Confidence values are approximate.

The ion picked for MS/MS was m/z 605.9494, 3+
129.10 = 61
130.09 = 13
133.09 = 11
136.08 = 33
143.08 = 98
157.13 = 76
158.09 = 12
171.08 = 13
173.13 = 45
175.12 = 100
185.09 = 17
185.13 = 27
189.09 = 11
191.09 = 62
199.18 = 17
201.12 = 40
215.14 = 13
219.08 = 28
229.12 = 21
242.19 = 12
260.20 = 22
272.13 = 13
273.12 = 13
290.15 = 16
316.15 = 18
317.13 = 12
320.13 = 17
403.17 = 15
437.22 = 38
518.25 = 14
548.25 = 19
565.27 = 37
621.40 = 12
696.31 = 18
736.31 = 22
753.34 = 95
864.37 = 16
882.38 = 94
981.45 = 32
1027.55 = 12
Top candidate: SMTTSLDVVEGMQFDR
Probability correct: 99%
Modifications: none; Calculated monoisotopic mass: 1814.8179 Da; Explained intensity: 64%; Backbone bonds with an ion: 11 of 15; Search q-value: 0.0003; From protein: Chaperonin GroEL (groEL, A0A0K2G9S5); Protein's organism: Nitrospira moscoviensis; Precursor neutral mass: 1814.826 Da; Order taken from the database: S1-M2, T4-D7
Fragment assignments:
158.09	y1-NH3
171.08	internal TS-H2O
173.13	internal SL-CO
175.12	y1
189.09	internal TS
191.09	a2
201.12	internal SL
219.08	b2
229.12	internal LD
273.12	y2-NH3
290.15	y2
316.15	internal SLD
317.13	internal GMQ
320.13	b3
403.17	b4-H2O
437.22	y3
548.25	y4-NH3
565.27	y4
696.31	y5
736.31	b7
753.34	y6
864.37	y7-H2O
882.38	y7
981.45	y8

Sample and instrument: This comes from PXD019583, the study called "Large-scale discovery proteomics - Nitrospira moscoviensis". The sample is from Nitrospira moscoviensis. The sample: strain: M-1; genome: NZ_CP011801.1; material: cells; medium: NOB mineral salts medium with nitrite; setting: membrane bioreactor, steady state; extract: membrane protein fraction (DDM solubilised). Peptides were produced with trypsin as the protease. Data acquired on Q Exactive.